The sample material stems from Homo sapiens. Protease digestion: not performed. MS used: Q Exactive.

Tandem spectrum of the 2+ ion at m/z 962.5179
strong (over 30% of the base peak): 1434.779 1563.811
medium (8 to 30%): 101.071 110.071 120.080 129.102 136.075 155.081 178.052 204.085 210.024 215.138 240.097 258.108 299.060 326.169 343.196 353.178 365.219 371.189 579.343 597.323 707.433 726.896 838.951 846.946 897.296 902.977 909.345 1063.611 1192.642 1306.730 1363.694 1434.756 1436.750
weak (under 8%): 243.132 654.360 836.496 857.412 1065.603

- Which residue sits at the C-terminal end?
  Glutamine (Q).

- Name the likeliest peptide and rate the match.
  PGPLTLKEVEELEQLTQ (0.99)

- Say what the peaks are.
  {"b14": 1563.811, "y3-H2O": 343.196, "LEQ internal": 371.189, "imm(Q)": 101.071, "b2": 155.081, "b11²⁺": 597.323, "b6": 579.343, "b12": 1306.730, "b4": 365.219, "LEQ-H2O internal": 353.178, "b15²⁺": 838.951, "b7": 707.433, "b8": 836.496}